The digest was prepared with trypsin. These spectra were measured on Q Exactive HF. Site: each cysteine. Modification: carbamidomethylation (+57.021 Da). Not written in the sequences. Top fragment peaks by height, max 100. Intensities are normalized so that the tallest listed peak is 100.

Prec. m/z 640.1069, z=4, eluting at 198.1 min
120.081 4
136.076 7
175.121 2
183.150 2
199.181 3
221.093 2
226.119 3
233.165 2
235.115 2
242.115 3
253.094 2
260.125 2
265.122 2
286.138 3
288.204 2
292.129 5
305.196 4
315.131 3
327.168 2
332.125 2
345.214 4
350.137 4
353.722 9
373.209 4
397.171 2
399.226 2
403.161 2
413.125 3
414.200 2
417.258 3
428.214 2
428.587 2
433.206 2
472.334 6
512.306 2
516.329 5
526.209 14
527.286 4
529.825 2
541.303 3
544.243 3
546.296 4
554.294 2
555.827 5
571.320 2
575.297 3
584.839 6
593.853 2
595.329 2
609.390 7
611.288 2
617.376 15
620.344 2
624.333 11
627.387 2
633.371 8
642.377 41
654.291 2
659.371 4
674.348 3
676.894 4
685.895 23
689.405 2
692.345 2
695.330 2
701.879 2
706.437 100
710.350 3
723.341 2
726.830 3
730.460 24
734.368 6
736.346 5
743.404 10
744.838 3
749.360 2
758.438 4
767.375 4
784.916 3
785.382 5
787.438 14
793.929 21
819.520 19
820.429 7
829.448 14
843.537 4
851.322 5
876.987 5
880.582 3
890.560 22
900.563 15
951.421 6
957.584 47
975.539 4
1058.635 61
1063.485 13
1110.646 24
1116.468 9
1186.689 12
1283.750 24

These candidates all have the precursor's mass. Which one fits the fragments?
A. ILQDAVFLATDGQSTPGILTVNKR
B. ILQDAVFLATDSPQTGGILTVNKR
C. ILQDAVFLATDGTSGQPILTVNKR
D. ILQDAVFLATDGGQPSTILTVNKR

Option B. Number of matched b and y ions: 13 for A, 21 for B, 12 for C and 12 for D.

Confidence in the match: confident, 99%
Assigned peaks:
ion	m/z
imm(F)	120.081
y1	175.121
a2	199.181
PQ internal	226.119
QDA internal	315.131
PQT internal	327.168
QDAV internal	414.200
y3	417.258
LQDA internal	428.214
y12 3+	428.587
y4	516.329
y10 2+	529.825
b5	541.303
PQTGGI internal	554.294
y11-H2O 2+	584.839
y11 2+	593.853
y5	617.376
y12-H2O 2+	633.371
y12 2+	642.377
y13-H2O 2+	676.894
y13 2+	685.895
y6	730.460
y14 2+	743.404
y15-H2O 2+	784.916
b7	787.438
y15 2+	793.929
y16 2+	829.448
y7	843.537
y17-H2O 2+	876.987
y8	900.563
y9	957.584
y10	1058.635
y11	1186.689
y12	1283.750
Probably mixed in: TTGIVM(ox)DSGDGVTHTVPIYEGYALPHAILR/5 at m/z 640.73, with b3 260.125, y2 288.204, b4 373.209, y5 609.390, y6 706.437, y7 819.520, y8 890.560, y10 1110.646